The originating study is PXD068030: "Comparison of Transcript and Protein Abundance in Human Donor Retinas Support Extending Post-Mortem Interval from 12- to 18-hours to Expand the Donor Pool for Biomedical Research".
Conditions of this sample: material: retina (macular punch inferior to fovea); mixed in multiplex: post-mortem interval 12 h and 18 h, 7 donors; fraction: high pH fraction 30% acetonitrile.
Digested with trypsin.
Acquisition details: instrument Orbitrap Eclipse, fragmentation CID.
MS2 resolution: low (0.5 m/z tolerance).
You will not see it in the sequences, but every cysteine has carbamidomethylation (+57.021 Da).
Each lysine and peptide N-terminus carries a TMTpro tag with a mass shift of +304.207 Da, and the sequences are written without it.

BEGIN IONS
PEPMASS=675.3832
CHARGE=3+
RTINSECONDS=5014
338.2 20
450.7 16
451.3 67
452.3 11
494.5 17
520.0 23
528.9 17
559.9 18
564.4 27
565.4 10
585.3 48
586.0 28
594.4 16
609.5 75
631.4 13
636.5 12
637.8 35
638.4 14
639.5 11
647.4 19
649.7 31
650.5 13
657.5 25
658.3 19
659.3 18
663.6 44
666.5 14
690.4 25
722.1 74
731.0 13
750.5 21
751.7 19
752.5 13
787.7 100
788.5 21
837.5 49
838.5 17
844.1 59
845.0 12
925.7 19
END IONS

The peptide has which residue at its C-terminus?
Arginine, symbol R.

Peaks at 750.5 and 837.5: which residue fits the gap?
Observed difference: 87.0. Matching residue: serine (S). Residue mass: 87.0.

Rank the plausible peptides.
1. EQQPLSSLSSVLLYR	near certain

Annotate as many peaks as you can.
338.2 → y2+
451.3 → y3+
564.4 → y4+
663.6 → y5+
750.5 → y6+
837.5 → y7+
690.4 → b3+
594.4 → b8++
637.8 → b9++
731.0 → b11++
787.7 → b12++
844.1 → b13++
925.7 → b14++
528.9 → b7-H2O++
722.1 → b11-H2O++
452.3 → y3+ M+1
565.4 → y4+ M+1
838.5 → y7+ M+1

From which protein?
Serine/threonine-protein kinase 11-interacting protein (STK11IP, Q8N1F8), residues 1012 to 1026.

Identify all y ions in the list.
y2, y3, y4, y5, y6 and y7.